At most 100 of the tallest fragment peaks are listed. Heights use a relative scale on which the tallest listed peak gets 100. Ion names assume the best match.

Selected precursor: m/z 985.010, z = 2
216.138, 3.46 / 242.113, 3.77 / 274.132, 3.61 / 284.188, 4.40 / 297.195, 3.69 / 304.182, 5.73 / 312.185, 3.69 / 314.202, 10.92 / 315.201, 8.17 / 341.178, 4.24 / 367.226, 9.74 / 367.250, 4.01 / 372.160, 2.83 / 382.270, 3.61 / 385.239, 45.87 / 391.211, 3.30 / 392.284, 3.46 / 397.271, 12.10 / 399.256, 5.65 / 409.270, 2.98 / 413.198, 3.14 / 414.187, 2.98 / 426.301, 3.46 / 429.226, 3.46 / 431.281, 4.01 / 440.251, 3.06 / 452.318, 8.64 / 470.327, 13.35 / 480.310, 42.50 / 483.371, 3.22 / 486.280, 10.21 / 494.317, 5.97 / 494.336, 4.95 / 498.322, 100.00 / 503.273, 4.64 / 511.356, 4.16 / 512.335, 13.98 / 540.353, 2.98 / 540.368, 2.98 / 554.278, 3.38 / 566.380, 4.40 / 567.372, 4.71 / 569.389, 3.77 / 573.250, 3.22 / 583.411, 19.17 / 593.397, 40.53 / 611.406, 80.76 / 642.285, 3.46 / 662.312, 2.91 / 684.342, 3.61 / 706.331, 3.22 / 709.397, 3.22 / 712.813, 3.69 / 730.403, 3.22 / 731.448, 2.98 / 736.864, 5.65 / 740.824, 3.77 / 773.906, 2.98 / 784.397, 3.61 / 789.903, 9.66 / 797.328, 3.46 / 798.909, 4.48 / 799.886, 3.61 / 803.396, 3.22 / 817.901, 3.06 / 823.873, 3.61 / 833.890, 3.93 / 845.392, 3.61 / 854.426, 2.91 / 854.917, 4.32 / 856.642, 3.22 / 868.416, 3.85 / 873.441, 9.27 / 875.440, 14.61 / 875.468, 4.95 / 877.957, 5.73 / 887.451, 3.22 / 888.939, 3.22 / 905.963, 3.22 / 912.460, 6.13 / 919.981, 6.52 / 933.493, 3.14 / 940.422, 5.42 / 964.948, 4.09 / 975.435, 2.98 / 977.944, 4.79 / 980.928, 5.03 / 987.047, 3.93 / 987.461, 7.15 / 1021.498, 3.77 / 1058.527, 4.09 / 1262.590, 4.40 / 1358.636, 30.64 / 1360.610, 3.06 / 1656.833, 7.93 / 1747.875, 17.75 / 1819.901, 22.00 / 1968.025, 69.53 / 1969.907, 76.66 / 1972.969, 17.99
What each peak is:
ion	m/z
y3 +TAL	304.182
y4 +S	391.211
y5 +Y	554.278
y7 +RY	873.441
y12	1358.636
y16++	877.957
b3 +TIV	314.202
b4 +A	385.239
b5 +L	498.322
b6 +L	611.406
b14++	789.903
b4-H2O	367.226
b5-H2O	480.310
b6-H2O	593.397
b16-NH3++	875.440
b17-H2O	1819.901
a5	470.327
a6	583.411
Putative peptide: TIVALLPDTGDRYYSTAL
Assignment confidence: very high, 99%
Modifications: none
Formula: C89H141N21O29
Calculated monoisotopic mass: 1968.0204 Da

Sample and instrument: The sample was digested using trypsin.